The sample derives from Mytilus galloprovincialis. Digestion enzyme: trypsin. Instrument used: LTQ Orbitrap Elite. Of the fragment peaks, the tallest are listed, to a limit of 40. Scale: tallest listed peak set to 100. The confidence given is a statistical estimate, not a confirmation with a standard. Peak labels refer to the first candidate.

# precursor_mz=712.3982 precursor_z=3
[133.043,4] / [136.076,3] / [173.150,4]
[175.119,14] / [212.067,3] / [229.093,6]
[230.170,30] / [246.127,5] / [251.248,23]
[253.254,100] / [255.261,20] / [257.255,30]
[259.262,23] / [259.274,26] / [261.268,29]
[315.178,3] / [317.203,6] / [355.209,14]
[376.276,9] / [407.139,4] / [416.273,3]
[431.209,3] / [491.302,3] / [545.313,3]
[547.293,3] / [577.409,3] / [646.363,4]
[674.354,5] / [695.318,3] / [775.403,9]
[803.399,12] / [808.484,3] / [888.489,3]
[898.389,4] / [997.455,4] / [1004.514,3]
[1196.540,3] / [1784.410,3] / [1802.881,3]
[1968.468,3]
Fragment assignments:
- 230.170: tag ion
- 317.203: b1
- 376.276: y1
- 416.273: b2
- 491.302: y2
- 545.313: b3
- 646.363: a4
- 674.354: b4
- 775.403: a5
- 803.399: b5
Sequence: [TMT6plex]-SVEEEIQENK[TMT6plex]DK[TMT6plex], probability 90%
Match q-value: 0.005 | From protein: Structural maintenance of chromosome 4 (MGAL_10B012263, A0A8B6ED05) | Location: 780-791 | Species: Mytilus galloprovincialis | Residues the ladder does not order: I6-K10